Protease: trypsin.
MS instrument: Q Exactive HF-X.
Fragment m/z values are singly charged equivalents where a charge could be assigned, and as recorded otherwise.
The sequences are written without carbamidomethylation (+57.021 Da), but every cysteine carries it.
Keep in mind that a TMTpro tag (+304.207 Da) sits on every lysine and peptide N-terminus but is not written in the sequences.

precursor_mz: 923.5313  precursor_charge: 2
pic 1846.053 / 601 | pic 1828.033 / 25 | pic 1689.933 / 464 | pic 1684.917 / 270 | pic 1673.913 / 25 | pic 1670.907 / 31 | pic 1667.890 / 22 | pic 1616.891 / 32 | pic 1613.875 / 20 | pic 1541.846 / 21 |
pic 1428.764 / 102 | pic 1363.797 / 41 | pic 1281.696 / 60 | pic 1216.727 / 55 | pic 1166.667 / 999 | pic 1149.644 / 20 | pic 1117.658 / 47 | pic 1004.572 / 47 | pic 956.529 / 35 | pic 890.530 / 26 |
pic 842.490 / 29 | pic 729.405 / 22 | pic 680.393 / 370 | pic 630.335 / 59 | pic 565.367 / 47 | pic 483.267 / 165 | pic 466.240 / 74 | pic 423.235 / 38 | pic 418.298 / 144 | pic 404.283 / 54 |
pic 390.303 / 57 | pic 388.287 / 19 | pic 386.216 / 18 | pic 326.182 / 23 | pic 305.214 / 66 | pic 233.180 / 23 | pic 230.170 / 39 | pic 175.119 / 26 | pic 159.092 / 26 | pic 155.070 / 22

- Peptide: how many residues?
  Its length is 14 residues.

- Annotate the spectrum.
  y1 = 175.119, y4 = 386.216, y5 = 483.267, y6 = 630.335, y7 = 729.405, y8 = 842.490, y9 = 956.529, y11 = 1166.667, y12 = 1281.696, y13 = 1428.764, b1 = 418.298, b2 = 565.367, b3 = 680.393, b5 = 890.530, b6 = 1004.572, b7 = 1117.658, b8 = 1216.727, b9 = 1363.797, y5-NH3 = 466.240, y11-NH3 = 1149.644, a1 = 390.303, parent = 1846.053, intact tag = 305.214

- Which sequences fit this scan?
  1. LFDPINLVFPPGGR (secure, 99%)

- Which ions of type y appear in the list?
  y1, y4, y5, y6, y7, y8, y9, y11, y12 and y13.

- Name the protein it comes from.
  Conserved oligomeric Golgi complex subunit 5 (COG5, A0A9F2QVY1), residues 457 to 470.

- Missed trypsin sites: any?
  The peptide contains none.

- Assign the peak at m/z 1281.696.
  That peak, m/z 1281.696, is y12: the last 12 residues (DPINLVFPPGGR), charge 1+.